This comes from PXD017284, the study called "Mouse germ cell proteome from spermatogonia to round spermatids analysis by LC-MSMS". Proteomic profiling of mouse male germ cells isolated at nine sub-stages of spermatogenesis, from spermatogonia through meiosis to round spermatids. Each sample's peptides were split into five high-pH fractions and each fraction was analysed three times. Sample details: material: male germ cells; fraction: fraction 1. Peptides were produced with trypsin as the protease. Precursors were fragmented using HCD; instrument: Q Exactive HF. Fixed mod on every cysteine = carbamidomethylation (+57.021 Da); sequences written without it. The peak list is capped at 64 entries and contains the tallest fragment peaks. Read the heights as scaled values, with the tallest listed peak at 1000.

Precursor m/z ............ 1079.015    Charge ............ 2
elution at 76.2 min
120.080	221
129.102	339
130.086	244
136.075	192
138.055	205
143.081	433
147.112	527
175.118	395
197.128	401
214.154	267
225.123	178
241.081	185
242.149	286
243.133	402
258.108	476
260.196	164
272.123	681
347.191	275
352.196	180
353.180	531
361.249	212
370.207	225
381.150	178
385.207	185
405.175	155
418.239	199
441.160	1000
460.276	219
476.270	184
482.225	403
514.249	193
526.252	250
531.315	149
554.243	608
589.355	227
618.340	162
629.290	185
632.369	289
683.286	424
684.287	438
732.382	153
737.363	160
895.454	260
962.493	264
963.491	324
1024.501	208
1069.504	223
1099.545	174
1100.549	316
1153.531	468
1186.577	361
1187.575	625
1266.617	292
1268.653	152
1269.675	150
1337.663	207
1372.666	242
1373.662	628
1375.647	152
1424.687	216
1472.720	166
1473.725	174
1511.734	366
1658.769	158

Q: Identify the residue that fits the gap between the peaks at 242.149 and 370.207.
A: The observed gap, 128.058, agrees with the residue mass of glutamine (Q), 128.059.

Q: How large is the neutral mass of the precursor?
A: 2156.015 Da = 2 × (m/z − 1.00728).

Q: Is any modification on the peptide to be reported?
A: Modifications to report: none.

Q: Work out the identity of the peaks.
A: {"y1 +K": 147.11, "y3 +AE": 347.19, "y4 +L": 460.28, "y5 +A": 531.32, "y6 +S": 618.34, "y7 +N": 732.38, "y8 +Y": 895.45, "y9 +E": 1024.50, "y10 +E": 1153.53, "y11 +I": 1266.62, "y12 +A": 1337.66, "y13 +S": 1424.69, "y14 +S": 1511.73, "y15 +F": 1658.77, "b2 +QL": 242.15, "b3 +Q": 370.21, "y1-H2O": 129.10, "y1-NH3": 130.09, "b2-NH3": 225.12, "b3-H2O": 352.20, "b3-NH3": 353.18, "b4-NH3": 482.23, "b5-NH3": 629.29, "a2": 214.15, "internal-QEF": 405.18, "imm F": 120.08, "imm Y": 136.08}

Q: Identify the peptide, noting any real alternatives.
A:
  QLQEFSSAIEEYNSALAEK | 99%
Probably co-isolated: AAELEMELNEHSLVIDTLK (2+), giving b2 143.08, y2 260.20, b3 272.12, b4 385.21, y4 476.27, b5 514.25, y5 589.36